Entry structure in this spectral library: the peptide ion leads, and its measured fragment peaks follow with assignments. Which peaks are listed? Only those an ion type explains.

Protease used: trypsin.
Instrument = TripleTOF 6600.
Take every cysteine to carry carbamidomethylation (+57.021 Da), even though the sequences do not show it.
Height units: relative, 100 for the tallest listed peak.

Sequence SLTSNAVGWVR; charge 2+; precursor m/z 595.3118
<pre>
173.128 (53) [a2+]
201.124 (18) [b2+]
302.166 (5) [b3+]
371.198 (5) [b4-H2O+]
460.266 (5) [y3+]
517.286 (42) [y4+]
616.353 (44) [y5+]
687.392 (20) [y6+]
801.429 (31) [y7+]
871.429 (4) [y8-NH3+]
888.459 (63) [y8+]
989.508 (100) [y9+]
</pre>
Conf.: firm

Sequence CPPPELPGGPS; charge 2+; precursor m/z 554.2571
<pre>
155.082 (9) [internal PG]
195.113 (2) [internal PP]
203.102 (100) [y2+]
212.101 (8) [internal PGG]
230.096 (4) [a2+]
260.121 (12) [y3+]
317.145 (3) [y4+]
324.157 (5) [internal PPE]
355.139 (6) [b3+]
396.193 (4) [y5-H2O+]
414.193 (40) [y5+]
421.204 (4) [internal PPPE]
437.239 (11) [internal PPEL]
527.283 (2) [y6+]
563.221 (2) [b5-H2O+]
581.236 (5) [b5+]
676.311 (5) [b6-H2O+]
694.326 (22) [b6+]
848.398 (5) [b8+]
850.439 (2) [y9+]
877.425 (5) [a9+]
887.408 (3) [b9-H2O+]
905.420 (18) [b9+]
</pre>
Conf.: firm